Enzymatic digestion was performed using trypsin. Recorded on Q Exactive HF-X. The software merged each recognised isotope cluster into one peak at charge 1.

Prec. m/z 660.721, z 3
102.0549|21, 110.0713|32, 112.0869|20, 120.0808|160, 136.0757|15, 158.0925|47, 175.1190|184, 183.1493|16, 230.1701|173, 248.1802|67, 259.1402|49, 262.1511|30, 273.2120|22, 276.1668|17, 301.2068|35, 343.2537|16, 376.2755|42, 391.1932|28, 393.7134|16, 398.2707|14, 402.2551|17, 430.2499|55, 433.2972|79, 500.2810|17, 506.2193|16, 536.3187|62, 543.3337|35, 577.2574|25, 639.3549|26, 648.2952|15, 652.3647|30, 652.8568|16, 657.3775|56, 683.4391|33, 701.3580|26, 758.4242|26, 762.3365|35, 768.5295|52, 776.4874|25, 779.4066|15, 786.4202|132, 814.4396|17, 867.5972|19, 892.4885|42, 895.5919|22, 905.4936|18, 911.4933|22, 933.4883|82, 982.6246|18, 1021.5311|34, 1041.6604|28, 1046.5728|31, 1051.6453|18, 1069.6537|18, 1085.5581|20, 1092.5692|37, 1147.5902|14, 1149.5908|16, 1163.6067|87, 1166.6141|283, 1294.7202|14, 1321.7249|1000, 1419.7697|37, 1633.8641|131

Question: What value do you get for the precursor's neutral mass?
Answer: First m/z − 1.00728, then × 3: 1979.141 Da.

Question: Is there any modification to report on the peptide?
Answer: Affirmative: a TMT 6/10/11-plex tag on the N-terminus.

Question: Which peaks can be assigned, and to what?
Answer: 112.0869 (immonium R-17); 158.0925 (y(1)-17); 175.1190 (y(1)); 230.1701 (whole tag); 500.2810 (y(4)); 683.4391 (b(4)); 701.3580 (y(6)); 814.4396 (y(7)); 867.5972 (a(6)); 895.5919 (b(6)); 911.4933 (y(8)); 982.6246 (b(7)); 1041.6604 (a(8)); 1051.6453 (b(8)-18); 1069.6537 (b(8)); 1085.5581 (y(10)); 1166.6141 (y(11)-18)

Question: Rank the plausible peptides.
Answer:
#1 [TMT6plex]-RIPSIVSSPLNSPLDR: very high, 99%

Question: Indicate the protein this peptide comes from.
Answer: Nuclear pore complex protein Nup153 (NUP153, P49790), residues 327 to 342.

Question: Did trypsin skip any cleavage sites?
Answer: Yes, 1; the enzyme did not cut after R1.

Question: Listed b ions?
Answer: b4, b6, b7 and b8.

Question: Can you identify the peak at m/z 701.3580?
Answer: m/z 701.3580 is labelled y(6), which refers to the last 6 residues (NSPLDR), charge 1+.